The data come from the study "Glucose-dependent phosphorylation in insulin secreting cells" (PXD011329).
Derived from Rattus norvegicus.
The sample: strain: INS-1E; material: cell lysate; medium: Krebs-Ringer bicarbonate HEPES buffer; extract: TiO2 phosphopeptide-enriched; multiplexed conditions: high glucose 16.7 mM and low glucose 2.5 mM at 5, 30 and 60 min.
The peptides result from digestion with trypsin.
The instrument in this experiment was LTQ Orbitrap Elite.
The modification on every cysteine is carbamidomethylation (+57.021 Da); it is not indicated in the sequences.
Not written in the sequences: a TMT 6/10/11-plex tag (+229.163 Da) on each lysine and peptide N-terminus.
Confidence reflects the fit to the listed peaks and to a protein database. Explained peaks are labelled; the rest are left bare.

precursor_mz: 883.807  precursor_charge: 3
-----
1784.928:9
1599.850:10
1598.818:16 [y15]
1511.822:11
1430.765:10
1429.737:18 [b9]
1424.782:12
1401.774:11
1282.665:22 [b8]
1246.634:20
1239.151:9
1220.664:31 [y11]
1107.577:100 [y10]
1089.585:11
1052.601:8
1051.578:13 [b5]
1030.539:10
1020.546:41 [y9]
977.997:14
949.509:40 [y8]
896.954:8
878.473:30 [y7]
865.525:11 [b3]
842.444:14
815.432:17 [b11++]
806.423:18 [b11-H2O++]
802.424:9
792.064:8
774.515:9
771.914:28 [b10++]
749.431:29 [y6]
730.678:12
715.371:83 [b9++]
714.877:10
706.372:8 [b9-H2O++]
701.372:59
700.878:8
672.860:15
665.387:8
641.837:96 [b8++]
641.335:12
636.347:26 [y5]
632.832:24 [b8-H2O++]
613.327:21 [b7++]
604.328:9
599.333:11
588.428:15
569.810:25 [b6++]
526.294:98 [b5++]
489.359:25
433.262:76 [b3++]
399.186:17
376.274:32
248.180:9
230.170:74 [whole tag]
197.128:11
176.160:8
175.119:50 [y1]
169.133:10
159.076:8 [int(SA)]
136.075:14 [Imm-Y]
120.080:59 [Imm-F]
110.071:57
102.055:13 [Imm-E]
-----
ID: KYDADSSGFISAAELSNFLR
Conf.: very high, 99%
PTMs: only the fixed ones | Backbone bonds with an ion: 13 of 19 | Protein's organism: Rattus norvegicus